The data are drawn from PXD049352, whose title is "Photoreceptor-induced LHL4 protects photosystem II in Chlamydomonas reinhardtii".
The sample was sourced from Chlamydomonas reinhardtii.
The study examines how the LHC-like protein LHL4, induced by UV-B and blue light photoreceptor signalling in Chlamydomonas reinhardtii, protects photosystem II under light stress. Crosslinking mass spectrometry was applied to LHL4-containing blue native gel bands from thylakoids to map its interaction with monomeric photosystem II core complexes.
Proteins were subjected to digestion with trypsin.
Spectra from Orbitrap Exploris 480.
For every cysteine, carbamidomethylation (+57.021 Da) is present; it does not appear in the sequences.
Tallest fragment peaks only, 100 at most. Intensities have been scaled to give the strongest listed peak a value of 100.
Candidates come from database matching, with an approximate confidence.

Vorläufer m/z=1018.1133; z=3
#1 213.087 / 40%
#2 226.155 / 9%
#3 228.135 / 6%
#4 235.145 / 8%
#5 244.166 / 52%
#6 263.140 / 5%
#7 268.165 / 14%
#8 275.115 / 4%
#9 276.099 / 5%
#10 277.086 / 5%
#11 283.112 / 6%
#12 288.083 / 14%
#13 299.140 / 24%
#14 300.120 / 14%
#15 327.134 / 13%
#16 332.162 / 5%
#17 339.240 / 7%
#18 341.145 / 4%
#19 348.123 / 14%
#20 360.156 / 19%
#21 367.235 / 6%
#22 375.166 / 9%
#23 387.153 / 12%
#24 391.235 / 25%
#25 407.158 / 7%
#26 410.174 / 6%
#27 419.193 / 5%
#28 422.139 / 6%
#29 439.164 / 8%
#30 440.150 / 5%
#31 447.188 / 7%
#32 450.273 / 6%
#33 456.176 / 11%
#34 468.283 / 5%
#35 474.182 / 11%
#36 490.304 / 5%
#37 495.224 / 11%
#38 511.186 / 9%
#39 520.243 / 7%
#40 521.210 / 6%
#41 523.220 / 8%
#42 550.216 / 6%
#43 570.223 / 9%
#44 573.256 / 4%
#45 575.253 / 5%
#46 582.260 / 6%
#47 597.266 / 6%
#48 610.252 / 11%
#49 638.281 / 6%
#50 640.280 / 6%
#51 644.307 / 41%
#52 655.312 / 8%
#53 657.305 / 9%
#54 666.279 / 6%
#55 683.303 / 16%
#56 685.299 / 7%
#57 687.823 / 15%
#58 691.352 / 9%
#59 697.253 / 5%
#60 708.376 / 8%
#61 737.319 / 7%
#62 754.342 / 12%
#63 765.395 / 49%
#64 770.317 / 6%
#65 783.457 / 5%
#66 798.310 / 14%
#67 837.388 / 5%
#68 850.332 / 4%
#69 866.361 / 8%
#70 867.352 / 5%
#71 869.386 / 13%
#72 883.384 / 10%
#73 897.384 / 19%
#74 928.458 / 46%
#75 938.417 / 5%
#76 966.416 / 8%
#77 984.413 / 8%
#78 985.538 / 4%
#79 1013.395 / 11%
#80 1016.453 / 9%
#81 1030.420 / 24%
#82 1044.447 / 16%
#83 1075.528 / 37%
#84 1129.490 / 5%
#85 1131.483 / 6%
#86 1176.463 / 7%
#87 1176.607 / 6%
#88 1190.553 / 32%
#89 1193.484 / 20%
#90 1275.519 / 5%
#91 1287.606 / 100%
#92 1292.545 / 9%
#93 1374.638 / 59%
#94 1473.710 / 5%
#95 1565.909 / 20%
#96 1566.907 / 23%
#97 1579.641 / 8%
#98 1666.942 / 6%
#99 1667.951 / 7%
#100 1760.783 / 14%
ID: YYENLAEM(+15.99)YVGDDVSPDFYGW(+31.99)VFPK, 0.90
Elemental formula: C143H190N28O45S; Calculated mass: 3051.3161 Da; Precursor mass error: +0.7 ppm; Explained intensity: 74%; Bonds covered: 20 of 24; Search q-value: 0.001; Protein's organism: Chlamydomonas reinhardtii; Residues the ladder does not order: G11-D13, P24-K25
Ion assignments:
  213.087 internal PD
  226.155 y2-H2O
  228.135 internal NL
  235.145 internal YV-CO
  244.166 y2
  263.140 internal YV
  276.099 internal GW(+31.99)
  277.086 internal EM(+15.99)
  288.083 internal GDD
  299.140 a2
  300.120 internal SPD
  327.134 b2
  348.123 internal AEM(+15.99)
  360.156 internal PDF
  375.166 internal GW(+31.99)V
  387.153 internal VGDD
  391.235 y3
  407.158 internal YEN
  410.174 internal M(+15.99)YV
  422.139 internal EM(+15.99)Y-H2O
  439.164 internal YGW(+31.99)
  440.150 internal EM(+15.99)Y
  447.188 internal SPDF
  456.176 b3
  490.304 y4
  511.186 internal AEM(+15.99)Y
  520.243 internal YENL
  523.220 internal PDFY
  570.223 b4
  644.307 y10^2
  655.312 a5
  666.279 b5-NH3
  683.303 b5
  687.823 y11^2
  691.352 y5-NH3
  708.376 y5
  737.319 b6-NH3
  754.342 b6
  765.395 y6
  798.310 internal PDFYGW(+31.99)
  866.361 b7-NH3
  883.384 b7
  928.458 y7
  966.416 b8-CH4SO
  1013.395 b8-NH3
  1030.420 b8
  1075.528 y8
  1129.490 b9-CH4SO
  1176.463 b9-NH3
  1190.553 y9
  1193.484 b9
  1275.519 b10-NH3
  1287.606 y10
  1292.545 b10
  1374.638 y11
  1473.710 y12
  1579.641 b13
  1760.783 y15